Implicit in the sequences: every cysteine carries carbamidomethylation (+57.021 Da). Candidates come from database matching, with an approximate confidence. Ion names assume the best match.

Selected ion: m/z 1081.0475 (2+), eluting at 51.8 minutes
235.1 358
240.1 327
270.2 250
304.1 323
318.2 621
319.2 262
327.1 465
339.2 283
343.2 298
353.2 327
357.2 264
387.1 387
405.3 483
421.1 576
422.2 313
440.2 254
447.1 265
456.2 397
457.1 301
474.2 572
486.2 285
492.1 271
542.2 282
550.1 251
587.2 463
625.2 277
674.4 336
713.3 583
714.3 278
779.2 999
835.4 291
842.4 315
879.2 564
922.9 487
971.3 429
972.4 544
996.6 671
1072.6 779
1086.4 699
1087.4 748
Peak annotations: y3 = 421.1, y4 = 550.1, y5 = 713.3, y6 = 842.4, y7 = 971.3, y8 = 1086.4, y13++ = 779.2, y14++ = 835.4, y15++ = 879.2, b3 = 318.2, b4 = 405.3, b5 = 492.1, b4-H2O = 387.1, b5-H2O = 474.2, b7-H2O = 674.4, y5 isotope = 714.3
Proposed peptide: GLFSSISVGVKDEEYEFVR
Match probability: 0.99
Modified residues: none
Elemental formula: C98H149N23O32
Explained intensity: 45%
Backbone bonds with an ion: 10 of 18
Species: Bacillus subtilis
Precursor neutral mass: 2160.080 Da
Residues the ladder does not order: G1-F3, S7-K11, F17-R19

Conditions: The sample was prepared from Bacillus subtilis subsp. subtilis NCIB 3610 = ATCC 6051 = DSM 10. Sample conditions: strain: NCIB 3610; material: pellicle biofilm cells; time: 28 h. Enzyme used for proteolysis: trypsin. The fragmentation method was HCD. Expect fragment mass errors of up to 0.5 m/z.